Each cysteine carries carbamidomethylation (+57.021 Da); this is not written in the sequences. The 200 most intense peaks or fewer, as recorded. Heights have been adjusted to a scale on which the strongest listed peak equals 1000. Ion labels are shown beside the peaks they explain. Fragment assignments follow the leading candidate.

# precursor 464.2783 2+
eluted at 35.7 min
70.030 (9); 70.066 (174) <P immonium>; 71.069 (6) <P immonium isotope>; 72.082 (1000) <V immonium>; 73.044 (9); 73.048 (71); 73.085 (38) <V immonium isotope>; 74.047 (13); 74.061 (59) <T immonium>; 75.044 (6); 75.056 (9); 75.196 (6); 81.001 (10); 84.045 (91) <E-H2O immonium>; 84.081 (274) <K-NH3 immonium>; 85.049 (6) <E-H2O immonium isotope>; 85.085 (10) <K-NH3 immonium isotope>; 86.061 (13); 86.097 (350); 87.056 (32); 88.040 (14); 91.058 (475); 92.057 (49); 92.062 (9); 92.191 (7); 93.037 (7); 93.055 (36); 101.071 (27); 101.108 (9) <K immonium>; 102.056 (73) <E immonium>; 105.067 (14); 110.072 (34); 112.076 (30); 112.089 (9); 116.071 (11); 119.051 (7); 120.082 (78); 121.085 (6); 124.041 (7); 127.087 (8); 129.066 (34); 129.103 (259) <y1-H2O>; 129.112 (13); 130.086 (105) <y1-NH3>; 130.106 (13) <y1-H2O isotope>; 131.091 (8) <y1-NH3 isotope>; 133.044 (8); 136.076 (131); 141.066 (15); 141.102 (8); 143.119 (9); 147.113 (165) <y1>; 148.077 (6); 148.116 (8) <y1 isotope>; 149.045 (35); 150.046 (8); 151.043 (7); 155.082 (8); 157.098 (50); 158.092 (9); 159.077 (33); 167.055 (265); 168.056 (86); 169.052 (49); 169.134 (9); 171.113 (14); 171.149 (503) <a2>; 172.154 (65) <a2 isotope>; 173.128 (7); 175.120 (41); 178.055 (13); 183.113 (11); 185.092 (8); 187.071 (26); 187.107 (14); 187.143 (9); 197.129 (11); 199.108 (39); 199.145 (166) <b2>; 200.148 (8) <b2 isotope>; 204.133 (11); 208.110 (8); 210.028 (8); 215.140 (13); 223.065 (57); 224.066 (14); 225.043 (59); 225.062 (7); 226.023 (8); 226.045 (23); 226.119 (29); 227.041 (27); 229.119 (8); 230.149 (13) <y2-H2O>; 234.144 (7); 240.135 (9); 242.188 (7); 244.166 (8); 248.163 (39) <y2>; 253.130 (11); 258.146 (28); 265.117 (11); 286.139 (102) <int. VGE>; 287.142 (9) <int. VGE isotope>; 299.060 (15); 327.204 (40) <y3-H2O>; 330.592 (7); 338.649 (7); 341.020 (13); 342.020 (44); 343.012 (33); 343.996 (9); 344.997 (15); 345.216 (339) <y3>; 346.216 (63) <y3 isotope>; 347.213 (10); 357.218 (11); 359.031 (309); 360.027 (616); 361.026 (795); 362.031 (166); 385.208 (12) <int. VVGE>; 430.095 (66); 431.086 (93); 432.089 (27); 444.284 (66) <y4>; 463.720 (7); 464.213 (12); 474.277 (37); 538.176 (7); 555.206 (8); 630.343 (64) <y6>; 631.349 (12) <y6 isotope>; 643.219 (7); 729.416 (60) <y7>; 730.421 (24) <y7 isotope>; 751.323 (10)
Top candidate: VVVGEVPTK [99%]
Modified residues: none; Chemical formula: C42H74N10O13; Monoisotopic mass: 926.5437 Da; Mass error: -1.8 ppm; Bond coverage: 6 of 8; Organism: Trypanosoma brucei; Precursor neutral mass: 926.542 Da

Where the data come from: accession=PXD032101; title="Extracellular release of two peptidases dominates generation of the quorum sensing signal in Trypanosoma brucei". Species of origin: Trypanosoma brucei. The study asks which peptidases bloodstream Trypanosoma brucei release, since these generate the oligopeptide quorum-sensing signal that drives stumpy-form differentiation. Proteins released into serum-free medium by slender forms, stumpy forms and stumpy forms 3 h or 6 h into differentiation were analysed in biological triplicate. Candidate peptidases were then tested by inducible overexpression and knockout in mouse infections. The sample was digested using trypsin. Acquisition was done on Q Exactive.